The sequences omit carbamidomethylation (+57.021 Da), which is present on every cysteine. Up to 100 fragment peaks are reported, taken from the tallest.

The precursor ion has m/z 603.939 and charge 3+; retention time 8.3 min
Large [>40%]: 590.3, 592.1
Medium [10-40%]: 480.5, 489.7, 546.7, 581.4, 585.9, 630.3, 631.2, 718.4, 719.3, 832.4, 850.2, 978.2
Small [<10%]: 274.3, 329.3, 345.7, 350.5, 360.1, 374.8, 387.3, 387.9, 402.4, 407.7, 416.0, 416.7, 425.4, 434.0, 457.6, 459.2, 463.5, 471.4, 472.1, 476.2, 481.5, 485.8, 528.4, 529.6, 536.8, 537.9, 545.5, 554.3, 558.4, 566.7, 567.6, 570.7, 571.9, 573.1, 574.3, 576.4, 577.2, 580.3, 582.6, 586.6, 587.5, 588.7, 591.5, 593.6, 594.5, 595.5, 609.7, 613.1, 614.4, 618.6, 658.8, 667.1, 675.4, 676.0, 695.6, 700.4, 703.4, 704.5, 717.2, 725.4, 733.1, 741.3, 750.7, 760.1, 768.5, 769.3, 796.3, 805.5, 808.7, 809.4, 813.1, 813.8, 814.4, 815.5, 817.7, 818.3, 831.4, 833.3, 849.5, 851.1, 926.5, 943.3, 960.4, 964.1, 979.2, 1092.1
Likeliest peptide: KAEM[+15.9949]QDMQNSGN[+0.9840]GQVR
Assignment confidence: 70%
Could also be: KAEMQDM[+15.9949]QNSGN[+0.9840]GQVR [30%]
These differ only in where the modification sits.
From protein: Large ribosomal subunit assembly factor BipA (bipA, A0A2T5IRC9)
Protein positions: 427-442
Organism: Trichococcus patagoniensis
Precursor neutral mass: 1808.795 Da
Assignments for the first candidate:
y2: 274.3
y3: 402.4
y8-H2O²⁺: 407.7
b4: 476.2
y9²⁺ or b8-H2O²⁺: 480.5
b8²⁺: 489.7
b9²⁺ or y10²⁺: 546.7
y5: 574.3
b10-H2O²⁺: 581.4
b10²⁺: 590.3
y6: 631.2
y7: 718.4
b6: 719.3
b15²⁺: 818.3
b7: 850.2
b7 isotope: 851.1
b8: 978.2
b8 isotope: 979.2

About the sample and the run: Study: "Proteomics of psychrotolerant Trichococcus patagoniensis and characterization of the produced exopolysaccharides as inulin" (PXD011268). The sample material stems from Trichococcus patagoniensis. Sample details: strain: DSM 18806T; material: cells; treatment: growth at 0 °C; extract: French press lysate, in-gel tryptic digest; fraction: gel slice b. Proteins were subjected to digestion with trypsin. These are CID spectra acquired on LTQ Orbitrap. Fragment tolerance: 0.5 m/z.